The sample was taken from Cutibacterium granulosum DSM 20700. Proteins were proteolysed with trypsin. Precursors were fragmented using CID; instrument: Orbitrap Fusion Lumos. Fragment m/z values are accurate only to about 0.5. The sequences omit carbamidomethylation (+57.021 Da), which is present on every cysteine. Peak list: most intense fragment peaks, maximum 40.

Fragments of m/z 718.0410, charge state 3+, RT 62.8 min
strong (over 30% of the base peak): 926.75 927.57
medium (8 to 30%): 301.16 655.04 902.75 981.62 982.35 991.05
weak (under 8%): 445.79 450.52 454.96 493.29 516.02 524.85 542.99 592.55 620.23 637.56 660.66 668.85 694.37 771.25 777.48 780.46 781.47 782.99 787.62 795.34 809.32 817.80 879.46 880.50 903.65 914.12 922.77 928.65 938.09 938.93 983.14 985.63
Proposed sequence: TAQPDVLHLQAVVCSLDGTK (confidence 90%)
Modifications: only the fixed ones | Molecular formula: C92H154N26O31S | Calculated mass: 2151.0994 Da | Precursor error: +0.8 ppm | Cleavages seen: 4 of 19 | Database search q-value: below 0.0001 | Protein: Porphobilinogen deaminase (hemC, U1FB91) | Position in protein: 268-287 | Measured neutral mass: 2151.101 Da
Peak labels:
- b3, 301.16
- y6, 620.23
- y18-H2O 3+ or y18-NH3 3+, 655.04
- y7, 780.46
- y8, 879.46
- y8 isotope, 880.50
- y17 2+, 926.75
- y18-H2O 2+, 981.62
- y18-NH3 2+, 982.35